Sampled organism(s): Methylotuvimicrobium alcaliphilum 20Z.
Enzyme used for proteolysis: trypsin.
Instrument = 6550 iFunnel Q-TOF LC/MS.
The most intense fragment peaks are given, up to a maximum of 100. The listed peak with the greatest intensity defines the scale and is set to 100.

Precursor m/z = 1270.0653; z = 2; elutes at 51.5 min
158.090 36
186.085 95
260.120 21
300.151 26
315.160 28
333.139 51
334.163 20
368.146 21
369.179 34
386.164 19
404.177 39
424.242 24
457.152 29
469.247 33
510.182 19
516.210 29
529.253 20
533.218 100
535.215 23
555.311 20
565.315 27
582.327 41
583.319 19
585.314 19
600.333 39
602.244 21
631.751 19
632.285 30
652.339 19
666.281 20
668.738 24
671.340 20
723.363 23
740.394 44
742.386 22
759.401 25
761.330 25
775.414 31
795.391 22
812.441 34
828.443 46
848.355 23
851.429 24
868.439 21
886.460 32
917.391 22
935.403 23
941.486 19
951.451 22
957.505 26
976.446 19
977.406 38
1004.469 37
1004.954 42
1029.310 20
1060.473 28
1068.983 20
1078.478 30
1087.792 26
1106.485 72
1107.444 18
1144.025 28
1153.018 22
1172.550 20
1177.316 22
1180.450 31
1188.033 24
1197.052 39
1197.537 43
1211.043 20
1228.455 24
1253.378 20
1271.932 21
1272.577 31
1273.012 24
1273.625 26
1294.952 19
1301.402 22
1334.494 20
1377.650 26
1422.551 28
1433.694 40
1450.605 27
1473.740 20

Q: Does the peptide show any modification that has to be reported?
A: No.

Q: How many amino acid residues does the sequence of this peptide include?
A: The peptide is 24 residues long.

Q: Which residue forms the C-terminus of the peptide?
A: E, that is, glutamate.

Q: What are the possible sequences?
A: SATLNLSAQADDFVEESEVEANAE, 99%

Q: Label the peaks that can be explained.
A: 260.120 is b3, 333.139 is y3, 386.164 is y4-H2O, 404.177 is y4, 533.218 is y5, 582.327 is b6-H2O, 600.333 is b6, 632.285 is y6, 740.394 is b8-H2O, 761.330 is y7, 848.355 is y8, 868.439 is b9-H2O, 886.460 is b9, 957.505 is b10, 977.406 is y9, 1433.694 is b14